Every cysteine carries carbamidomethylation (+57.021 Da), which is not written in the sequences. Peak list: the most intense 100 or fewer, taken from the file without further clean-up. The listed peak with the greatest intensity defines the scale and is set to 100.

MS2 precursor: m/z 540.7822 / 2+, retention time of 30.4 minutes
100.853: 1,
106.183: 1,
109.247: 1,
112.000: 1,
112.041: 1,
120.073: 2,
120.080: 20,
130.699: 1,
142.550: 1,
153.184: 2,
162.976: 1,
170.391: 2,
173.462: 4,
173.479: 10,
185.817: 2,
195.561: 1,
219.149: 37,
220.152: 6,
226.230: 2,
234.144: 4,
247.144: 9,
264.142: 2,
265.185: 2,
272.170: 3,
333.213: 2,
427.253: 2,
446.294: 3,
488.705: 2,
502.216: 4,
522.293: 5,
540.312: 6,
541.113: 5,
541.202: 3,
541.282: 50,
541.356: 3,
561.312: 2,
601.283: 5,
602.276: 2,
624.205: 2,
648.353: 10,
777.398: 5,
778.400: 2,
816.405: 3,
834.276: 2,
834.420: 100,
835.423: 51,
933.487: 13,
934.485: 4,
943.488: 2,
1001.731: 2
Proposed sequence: FVGESDLVSK (confidence 0.99)
PTMs: none
Chemical formula: C48H77N11O17
Theoretical neutral mass: 1079.5499 Da
Share of listed intensity explained: 66%
Cleavages seen: 7 of 9
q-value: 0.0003
From protein: Homoserine dehydrogenase (hom6, B6K3G8)
Position in protein: 370-379
Species: Schizosaccharomyces japonicus
Measured neutral mass: 1079.550 Da
Order not shown by the fragments: S5-D6, S9-K10
Peaks accounted for:
y8	834.420
y8 iso1	835.423
a2	219.149
immonium F	120.080
y9	933.487
y6	648.353
b2	247.144
a2 iso1	220.152
y7	777.398
y9 iso1	934.485
y2	234.144
y4	446.294
y8-H2O	816.405
y3	333.213
y7 iso1	778.400

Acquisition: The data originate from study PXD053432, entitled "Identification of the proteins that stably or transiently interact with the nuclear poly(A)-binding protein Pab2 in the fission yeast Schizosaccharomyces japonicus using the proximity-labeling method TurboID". The sample material stems from Schizosaccharomyces japonicus. Conditions of this sample: material: vegetative cells; genotype: Pab2-TurboID fusion; treatment: bait: Pab2-TurboID proximity labeling; extract: streptavidin enrichment of biotinylated proteins. Proteolytic enzyme: trypsin. Setup: Orbitrap Fusion, HCD.